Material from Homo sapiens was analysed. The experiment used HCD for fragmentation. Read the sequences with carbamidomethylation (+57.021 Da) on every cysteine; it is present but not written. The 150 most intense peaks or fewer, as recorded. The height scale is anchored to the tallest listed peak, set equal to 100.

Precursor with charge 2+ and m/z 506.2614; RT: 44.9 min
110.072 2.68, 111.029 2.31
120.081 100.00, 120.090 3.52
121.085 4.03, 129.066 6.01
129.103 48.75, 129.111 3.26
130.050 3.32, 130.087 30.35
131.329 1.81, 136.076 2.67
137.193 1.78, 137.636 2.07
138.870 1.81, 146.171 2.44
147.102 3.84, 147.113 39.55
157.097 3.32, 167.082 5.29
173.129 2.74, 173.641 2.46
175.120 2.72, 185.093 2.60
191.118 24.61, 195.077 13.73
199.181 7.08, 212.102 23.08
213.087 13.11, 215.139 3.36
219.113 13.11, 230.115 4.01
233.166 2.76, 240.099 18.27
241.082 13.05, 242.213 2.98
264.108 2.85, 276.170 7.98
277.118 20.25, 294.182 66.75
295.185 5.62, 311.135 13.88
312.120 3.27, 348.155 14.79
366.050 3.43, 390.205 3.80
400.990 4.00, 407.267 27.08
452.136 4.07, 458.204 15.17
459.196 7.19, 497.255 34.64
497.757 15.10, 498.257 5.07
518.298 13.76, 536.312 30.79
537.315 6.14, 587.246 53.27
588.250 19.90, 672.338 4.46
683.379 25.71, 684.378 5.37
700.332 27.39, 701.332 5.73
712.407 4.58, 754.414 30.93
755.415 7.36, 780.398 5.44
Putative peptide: QEAFEIFK, 0.99
PTMs: none; Chemical formula: C48H70N10O14; Share of listed intensity explained: 83%; Source protein: Kinesin-like protein KIF6 (KIF6, Q6ZMV9); Order taken from the database: Q1-E2
Peak assignments: 120.081 -> F immonium, 294.182 -> y2, 587.246 -> b5-H2O, 129.103 -> y1-H2O, 147.113 -> y1, 497.255 -> precursor-H2O^2, 754.414 -> y6, 536.312 -> y4, 130.087 -> y1-NH3, 700.332 -> b6-H2O, 407.267 -> y3, 683.379 -> y5, 191.118 -> internal AF-CO, 277.118 -> internal FE, 588.250 -> b5-H2O+i, 240.099 -> b2-H2O, 458.204 -> b4-H2O, 497.757 -> precursor-H2O^2+i, 348.155 -> internal EAF, 311.135 -> b3-H2O, 518.298 -> y4-H2O, 219.113 -> internal AF, 241.082 -> b2-NH3, 276.170 -> y2-H2O, 755.415 -> y6+i, 537.315 -> y4+i, 701.332 -> b6-H2O+i, 295.185 -> y2+i, 684.378 -> y5+i, 498.257 -> precursor-H2O^2+2i, 121.085 -> F immonium+i, 230.115 -> a2, 390.205 -> internal FEI, 312.120 -> b3-NH3